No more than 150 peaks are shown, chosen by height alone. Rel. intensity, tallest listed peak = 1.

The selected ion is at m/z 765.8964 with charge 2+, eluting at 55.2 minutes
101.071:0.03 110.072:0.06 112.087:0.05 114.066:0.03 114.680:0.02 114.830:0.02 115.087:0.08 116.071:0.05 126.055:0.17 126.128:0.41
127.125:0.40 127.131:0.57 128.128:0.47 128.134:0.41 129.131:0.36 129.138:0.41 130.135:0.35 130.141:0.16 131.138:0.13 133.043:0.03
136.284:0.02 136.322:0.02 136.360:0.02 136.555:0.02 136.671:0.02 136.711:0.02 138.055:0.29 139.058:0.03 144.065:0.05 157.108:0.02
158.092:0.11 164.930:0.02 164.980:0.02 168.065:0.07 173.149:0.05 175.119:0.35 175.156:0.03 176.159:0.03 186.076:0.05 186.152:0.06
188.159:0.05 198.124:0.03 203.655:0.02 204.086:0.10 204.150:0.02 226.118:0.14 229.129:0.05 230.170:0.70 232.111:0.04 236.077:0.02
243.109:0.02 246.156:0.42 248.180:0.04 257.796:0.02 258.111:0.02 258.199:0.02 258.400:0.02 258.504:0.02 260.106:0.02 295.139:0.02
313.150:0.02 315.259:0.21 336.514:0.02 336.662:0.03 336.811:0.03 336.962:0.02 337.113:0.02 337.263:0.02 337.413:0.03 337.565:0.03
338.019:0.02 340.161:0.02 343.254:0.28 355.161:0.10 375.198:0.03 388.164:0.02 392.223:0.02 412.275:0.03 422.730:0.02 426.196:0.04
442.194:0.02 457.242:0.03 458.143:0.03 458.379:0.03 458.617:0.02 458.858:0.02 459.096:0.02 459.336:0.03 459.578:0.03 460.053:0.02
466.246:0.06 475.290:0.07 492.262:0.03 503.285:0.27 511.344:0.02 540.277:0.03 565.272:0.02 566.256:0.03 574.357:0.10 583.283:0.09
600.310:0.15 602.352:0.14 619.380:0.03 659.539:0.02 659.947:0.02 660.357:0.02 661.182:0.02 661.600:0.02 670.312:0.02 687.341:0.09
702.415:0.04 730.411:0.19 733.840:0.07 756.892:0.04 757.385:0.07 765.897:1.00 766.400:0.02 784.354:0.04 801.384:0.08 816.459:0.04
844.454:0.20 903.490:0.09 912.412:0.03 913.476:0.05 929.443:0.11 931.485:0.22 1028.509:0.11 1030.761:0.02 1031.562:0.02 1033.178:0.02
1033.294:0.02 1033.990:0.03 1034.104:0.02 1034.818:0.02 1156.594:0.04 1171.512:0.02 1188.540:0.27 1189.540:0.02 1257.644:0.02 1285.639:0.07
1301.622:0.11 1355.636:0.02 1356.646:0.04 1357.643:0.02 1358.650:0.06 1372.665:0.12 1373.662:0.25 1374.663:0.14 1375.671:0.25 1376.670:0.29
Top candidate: [+229.1629]-LC[+57.0215]VQNSPQEAR
P(correct): 0.99
Modified residues: a TMT 6/10/11-plex tag on the N-terminus and carbamidomethylation on C2 | Elemental formula: C60[13C]4H108N19[15N]O21S | Mass error: -2.7 ppm | Share of listed intensity explained: 72% | Cleavages seen: 9 of 10 | Precursor neutral mass: 1529.778 Da
Annotated peaks:
101.071,imm. Q
112.087,imm. R-NH3
126.128,reporter ion
127.125,reporter ion
127.131,reporter ion
128.128,reporter ion
128.134,reporter ion
129.131,reporter ion
129.138,reporter ion
130.135,reporter ion
130.141,reporter ion
131.138,reporter ion
133.043,imm. C(cam)
157.108,y1-H2O
158.092,y1-NH3
175.119,y1
198.124,int. PQ-CO
226.118,int. PQ
229.129,y2-NH3
230.170,whole tag
232.111,int. C[+57.0215]V-CO
243.109,int. QN
246.156,y2
260.106,int. C[+57.0215]V
295.139,int. SPQ-H2O
313.150,int. SPQ
315.259,a1
343.254,b1
355.161,int. PQE
375.198,y3
388.164,int. C[+57.0215]VQ
426.196,int. PQEA
442.194,int. SPQE
475.290,a2
503.285,b2
574.357,a3
583.283,y5-NH3
600.310,y5
602.352,b3
670.312,y6-NH3
687.341,y6
702.415,a4
730.411,b4
756.892,parent-H2O++
757.385,parent-NH3++
765.897,parent++
766.400,parent++ isotope
784.354,y7-NH3
801.384,y7
816.459,a5
844.454,b5
903.490,a6
912.412,y8-NH3
913.476,b6-H2O
929.443,y8
931.485,b6
1028.509,y9
1156.594,b8
1171.512,y10-NH3
1188.540,y10
1189.540,y10 isotope
1257.644,a9
1285.639,b9

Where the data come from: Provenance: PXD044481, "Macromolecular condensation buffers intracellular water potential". Biological source: Mus musculus. Proteins were proteolysed with trypsin. Instrument and fragmentation method: Q Exactive, HCD.